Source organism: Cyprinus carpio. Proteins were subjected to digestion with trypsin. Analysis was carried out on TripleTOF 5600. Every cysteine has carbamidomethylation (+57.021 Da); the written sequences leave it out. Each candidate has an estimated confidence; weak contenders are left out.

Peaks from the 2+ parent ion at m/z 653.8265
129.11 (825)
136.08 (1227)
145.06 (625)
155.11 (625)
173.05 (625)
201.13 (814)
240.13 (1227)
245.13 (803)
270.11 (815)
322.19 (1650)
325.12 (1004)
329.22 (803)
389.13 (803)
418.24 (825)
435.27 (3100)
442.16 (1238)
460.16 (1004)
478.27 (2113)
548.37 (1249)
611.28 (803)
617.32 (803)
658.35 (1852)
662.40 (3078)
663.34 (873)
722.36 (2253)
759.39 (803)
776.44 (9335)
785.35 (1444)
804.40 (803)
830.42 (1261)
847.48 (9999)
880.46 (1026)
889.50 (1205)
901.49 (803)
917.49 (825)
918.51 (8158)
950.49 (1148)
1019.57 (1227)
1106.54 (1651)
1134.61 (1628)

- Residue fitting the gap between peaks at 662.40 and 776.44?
  Gap of 114.04 observed, consistent with residue mass 114.04 for asparagine (N).

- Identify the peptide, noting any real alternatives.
  GDDTAANNILFR
Estimated probability: 0.98

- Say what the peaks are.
  847.48 y(7)
776.44 y(6)
918.51 y(8)
435.27 y(3)
662.40 y(5)
322.19 y(2)
1134.61 y(10)
442.16 b(5)-H2O
1019.57 y(9)
460.16 b(5)
389.13 b(4)
901.49 y(8)-NH3
173.05 b(2)

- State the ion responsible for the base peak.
  The identity of the m/z 847.48 peak is y(7): the last 7 residues (ANNILFR), charge 1+.

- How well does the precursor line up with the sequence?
  By calculation the m/z is 653.8229, which means an error of +5.4 ppm.